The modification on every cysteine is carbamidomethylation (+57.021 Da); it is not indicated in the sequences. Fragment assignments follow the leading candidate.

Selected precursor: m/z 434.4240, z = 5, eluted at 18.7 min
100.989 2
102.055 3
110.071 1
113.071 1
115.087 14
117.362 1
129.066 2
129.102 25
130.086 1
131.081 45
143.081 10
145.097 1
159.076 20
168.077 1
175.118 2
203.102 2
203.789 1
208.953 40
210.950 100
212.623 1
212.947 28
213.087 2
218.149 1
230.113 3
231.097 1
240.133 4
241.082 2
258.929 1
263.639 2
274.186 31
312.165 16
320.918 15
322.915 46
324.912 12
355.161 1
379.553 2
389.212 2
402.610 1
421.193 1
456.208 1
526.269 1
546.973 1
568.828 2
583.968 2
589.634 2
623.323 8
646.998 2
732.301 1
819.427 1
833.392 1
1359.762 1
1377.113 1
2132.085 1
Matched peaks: 102.06: E immonium, 110.07: H immonium, 131.08: a2, 159.08: b2, 175.12: y1, 230.11: b3, 263.64: y4++, 274.19: y2, 312.17: y5++, 379.55: y9+++, 389.21: y3, 526.27: y4, 568.83: y9++, 589.63: y14+++, 623.32: y5, 647.00: y16+++, 819.43: y13++
Ranking: {"SAAATEEEKDKKKEPHDVR": "99%"}
PTMs: none
Chemical formula: C90H150N28O34
Share of listed intensity explained: 30%
Residues whose order the peaks leave open: S1-A2, A4-T5, E7-D10, K11-E14

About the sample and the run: This one is from Homo sapiens. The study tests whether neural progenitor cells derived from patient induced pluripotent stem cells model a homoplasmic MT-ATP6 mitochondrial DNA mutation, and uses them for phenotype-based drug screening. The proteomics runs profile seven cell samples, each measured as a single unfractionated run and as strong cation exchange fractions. Conditions of this sample: method: strong cation exchange fractionation; extract: strong cation exchange peptide fraction; fraction: SCX fraction 5. The digestion used trypsin. Ion dissociation was performed by HCD.